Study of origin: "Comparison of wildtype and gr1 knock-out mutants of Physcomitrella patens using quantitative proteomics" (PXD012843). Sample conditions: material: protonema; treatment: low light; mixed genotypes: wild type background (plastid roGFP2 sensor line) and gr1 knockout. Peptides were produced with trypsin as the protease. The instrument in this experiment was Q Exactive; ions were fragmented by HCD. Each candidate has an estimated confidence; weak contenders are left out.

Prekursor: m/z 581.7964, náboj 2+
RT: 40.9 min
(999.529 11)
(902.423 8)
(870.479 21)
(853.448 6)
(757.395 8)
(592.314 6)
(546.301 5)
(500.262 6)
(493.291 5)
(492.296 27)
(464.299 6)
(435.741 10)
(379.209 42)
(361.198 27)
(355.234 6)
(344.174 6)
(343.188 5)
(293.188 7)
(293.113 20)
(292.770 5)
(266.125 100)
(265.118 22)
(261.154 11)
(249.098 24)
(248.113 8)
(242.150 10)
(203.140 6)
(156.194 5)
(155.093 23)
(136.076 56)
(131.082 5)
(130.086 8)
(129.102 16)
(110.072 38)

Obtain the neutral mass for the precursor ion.
Computed: 1161.578 Da. Method: (m/z − 1.00728) × 2.

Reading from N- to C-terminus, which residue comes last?
K = lysine.

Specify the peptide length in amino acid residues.
Residue count: 9.

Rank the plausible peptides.
YELNRPENK
Estimated confidence: near certain

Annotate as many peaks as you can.
imm Y (136.076); a2 (265.118); y7 (870.479); b2 (293.113); y1-H2O (129.102); y2 (261.154); y8 (999.529); y7++ (435.741); b7 (902.423); y6 (757.395); y1-NH3 (130.086); y7-NH3 (853.448); y8++ (500.262)

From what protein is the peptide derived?
Plant heme peroxidase family profile domain-containing protein (LOC112273502, A0A2K1L8N1), residues 154 to 162; number of other genes with the same peptide: 1.